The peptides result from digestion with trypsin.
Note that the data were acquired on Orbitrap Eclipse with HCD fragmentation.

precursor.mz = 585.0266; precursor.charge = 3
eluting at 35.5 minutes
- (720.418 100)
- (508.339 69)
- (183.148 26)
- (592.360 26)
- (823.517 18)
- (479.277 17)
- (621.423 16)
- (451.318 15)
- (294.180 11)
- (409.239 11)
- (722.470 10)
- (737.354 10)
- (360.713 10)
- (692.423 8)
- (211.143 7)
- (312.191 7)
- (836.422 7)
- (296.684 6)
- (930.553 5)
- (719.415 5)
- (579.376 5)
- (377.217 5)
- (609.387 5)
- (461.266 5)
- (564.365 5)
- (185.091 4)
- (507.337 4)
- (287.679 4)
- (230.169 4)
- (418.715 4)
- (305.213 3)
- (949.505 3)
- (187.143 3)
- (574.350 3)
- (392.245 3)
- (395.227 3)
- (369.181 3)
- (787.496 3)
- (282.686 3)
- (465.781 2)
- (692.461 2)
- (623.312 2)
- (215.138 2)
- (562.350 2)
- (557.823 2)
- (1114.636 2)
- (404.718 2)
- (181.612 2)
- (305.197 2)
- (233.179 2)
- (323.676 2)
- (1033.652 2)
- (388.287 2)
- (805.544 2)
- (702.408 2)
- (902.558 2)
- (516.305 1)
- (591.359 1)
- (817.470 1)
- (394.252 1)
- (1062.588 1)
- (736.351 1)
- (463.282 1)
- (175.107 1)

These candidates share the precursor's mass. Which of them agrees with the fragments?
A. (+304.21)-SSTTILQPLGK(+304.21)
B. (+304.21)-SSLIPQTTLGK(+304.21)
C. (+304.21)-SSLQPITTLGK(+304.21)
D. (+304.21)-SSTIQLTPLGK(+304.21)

C, which is (+304.21)-SSLQPITTLGK(+304.21). In terms of matched b and y ions, the counts are 5 for A, 9 for B, 12 for C and 5 for D.

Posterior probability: 99%
Assigned peaks: internal PI-CO (183.148) | internal IT-CO (187.143) | internal PI (211.143) | internal IT (215.138) | internal PIT-H2O (294.180) | tag ion (305.213) | internal PIT (312.191) | b(1) (392.245) | y(1) (451.318) | b(2)-H2O (461.266) | b(2) (479.277) | y(2) (508.339) | a(3) (564.365) | b(3)-H2O (574.350) | b(3) (592.360) | y(3) (621.423) | a(4) (692.423) | b(4)-H2O (702.408) | b(4) (720.418) | y(4) (722.470) | b(5) (817.470) | y(5) (823.517) | a(6) (902.558) | b(6) (930.553) | y(7) (1033.652) | b(8)-H2O (1114.636)